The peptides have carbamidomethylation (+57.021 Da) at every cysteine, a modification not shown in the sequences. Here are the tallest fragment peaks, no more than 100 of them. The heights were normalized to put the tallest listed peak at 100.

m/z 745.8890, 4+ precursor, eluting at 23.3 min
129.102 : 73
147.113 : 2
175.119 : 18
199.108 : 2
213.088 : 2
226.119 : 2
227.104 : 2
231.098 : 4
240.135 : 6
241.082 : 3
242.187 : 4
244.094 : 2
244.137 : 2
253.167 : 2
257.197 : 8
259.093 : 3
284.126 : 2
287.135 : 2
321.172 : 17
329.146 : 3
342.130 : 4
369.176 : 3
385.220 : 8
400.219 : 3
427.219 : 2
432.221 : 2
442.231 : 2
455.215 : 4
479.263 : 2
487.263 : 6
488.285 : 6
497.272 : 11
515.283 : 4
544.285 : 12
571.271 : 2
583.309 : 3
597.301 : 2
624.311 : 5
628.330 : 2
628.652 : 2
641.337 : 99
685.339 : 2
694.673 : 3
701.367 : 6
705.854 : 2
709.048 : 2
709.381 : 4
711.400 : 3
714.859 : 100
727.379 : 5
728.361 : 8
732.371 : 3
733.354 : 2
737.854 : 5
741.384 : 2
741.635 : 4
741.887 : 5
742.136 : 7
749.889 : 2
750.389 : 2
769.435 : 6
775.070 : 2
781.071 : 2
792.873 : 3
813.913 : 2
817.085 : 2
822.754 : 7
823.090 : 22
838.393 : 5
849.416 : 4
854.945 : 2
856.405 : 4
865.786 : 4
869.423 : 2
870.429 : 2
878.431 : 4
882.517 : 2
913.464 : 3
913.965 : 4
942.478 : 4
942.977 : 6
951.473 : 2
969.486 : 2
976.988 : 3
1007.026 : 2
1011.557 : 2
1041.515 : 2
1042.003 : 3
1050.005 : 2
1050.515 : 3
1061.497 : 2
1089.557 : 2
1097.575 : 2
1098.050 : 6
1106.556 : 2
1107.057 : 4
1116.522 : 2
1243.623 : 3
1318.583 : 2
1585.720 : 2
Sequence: EEKKPEDIKKEEKDQDELKPGPTNR
Estimated probability: 99%
Other candidates: n/a
Mods: none | Calculated monoisotopic mass: 2979.5149 Da | Explained intensity: 50% | Protein: Scaffold attachment factor B2 (SAFB2, Q14151) | Position in protein: 533-557 | Taxon: Homo sapiens | Precursor neutral mass: 2979.527 Da | Order not shown by the fragments: P5-E6, E12-K13, D14-D16, P22-N24
Fragment assignments: 175.12 (y1+), 199.11 (internal PT), 227.10 (internal PE), 231.10 (a2+), 241.08 (b2-H2O+), 242.19 (internal IK), 244.09 (internal DQ), 244.14 (y4++), 257.20 (internal KK), 259.09 (b2+), 321.17 (y6++), 342.13 (internal PED), 369.18 (b3-H2O+), 385.22 (y7++), 455.22 (internal PEDI), 487.26 (y4+), 497.27 (b4-H2O+), 515.28 (b4+), 544.29 (y5+), 583.31 (internal PEDIK), 624.31 (y6-NH3+), 628.65 (y16+++), 641.34 (y6+), 685.34 (y12++), 709.05 (y18+++), 709.38 (y18+++ 13C), 711.40 (internal PEDIKK), 741.38 (b6+), 741.64 (precursor-NH3++++), 741.89 (precursor-NH3++++ 13C), 742.14 (precursor-NH3++++ 13C2), 769.44 (y7+), 813.91 (y14++), 822.75 (y21+++), 838.39 (b7-H2O+), 854.95 (b14-H2O++), 856.41 (b7+), 869.42 (y15-H2O++), 878.43 (y15++), 882.52 (y8+), 942.48 (y16++), 942.98 (y16++ 13C), 951.47 (b8-H2O+), 969.49 (b8+), 1011.56 (y9+), 1050.01 (b17++), 1050.52 (b17++ 13C), 1097.58 (b9+), 1098.05 (b18-NH3++), 1106.56 (b18++), 1107.06 (b18++ 13C)

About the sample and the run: Taxonomy: Homo sapiens. Experimental condition: clinical group: histologically normal; time: fetal; material: liver; extract: basic reversed-phase peptide fractionation; method: basic reversed-phase fractionation, LTQ Orbitrap Elite; fraction: 19. The proteins were cleaved with trypsin. Fragment ions were generated by HCD.